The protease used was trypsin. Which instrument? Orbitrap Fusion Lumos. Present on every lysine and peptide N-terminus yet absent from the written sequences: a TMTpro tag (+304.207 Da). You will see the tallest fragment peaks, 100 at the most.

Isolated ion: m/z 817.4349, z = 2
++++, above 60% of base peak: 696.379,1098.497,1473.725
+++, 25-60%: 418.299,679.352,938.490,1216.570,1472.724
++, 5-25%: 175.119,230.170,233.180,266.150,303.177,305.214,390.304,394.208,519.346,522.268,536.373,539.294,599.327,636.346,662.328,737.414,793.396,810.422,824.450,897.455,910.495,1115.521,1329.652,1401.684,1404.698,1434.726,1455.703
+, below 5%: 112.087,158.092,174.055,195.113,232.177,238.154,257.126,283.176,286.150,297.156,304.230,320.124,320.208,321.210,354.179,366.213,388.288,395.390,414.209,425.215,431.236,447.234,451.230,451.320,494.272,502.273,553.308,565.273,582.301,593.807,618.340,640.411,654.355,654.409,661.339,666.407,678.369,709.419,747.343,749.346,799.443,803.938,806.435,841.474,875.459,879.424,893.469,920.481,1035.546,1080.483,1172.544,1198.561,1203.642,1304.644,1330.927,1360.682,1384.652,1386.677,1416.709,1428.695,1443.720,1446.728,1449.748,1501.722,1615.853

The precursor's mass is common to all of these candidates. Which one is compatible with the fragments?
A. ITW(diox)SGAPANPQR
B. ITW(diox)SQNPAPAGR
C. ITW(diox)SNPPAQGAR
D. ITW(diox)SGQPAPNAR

Answer: C
The matched b and y ions number 10 for A, 10 for B, 17 for C and 9 for D.

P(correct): 0.90
Peak identities: 112.087 is immonium R-NH3 | 158.092 is y1-NH3 | 175.119 is y1 | 195.113 is int. PP | 257.126 is int. AQG | 266.150 is int. PPA | 286.150 is y3-NH3 | 297.156 is int. PAQ | 303.177 is y3 | 305.214 is whole tag | 320.124 is int. TW(diox) | 354.179 is int. PAQG | 390.304 is a1 | 394.208 is int. PPAQ | 414.209 is y4-NH3 | 418.299 is b1 | 425.215 is int. PAQGA | 431.236 is y4 | 451.230 is int. PPAQG | 502.273 is y5 | 519.346 is b2 | 522.268 is int. PPAQGA | 582.301 is y6-NH3 | 599.327 is y6 | 679.352 is y7-NH3 | 696.379 is y7 | 709.419 is a3 | 737.414 is b3 | 793.396 is y8-NH3 | 806.435 is b4-H2O | 810.422 is y8 | 824.450 is b4 | 897.455 is y9 | 910.495 is a5 | 920.481 is b5-H2O | 938.490 is b5 | 1035.546 is b6 | 1098.497 is y10-NH3 | 1115.521 is y10 | 1198.561 is y11-H2O | 1203.642 is b8 | 1216.570 is y11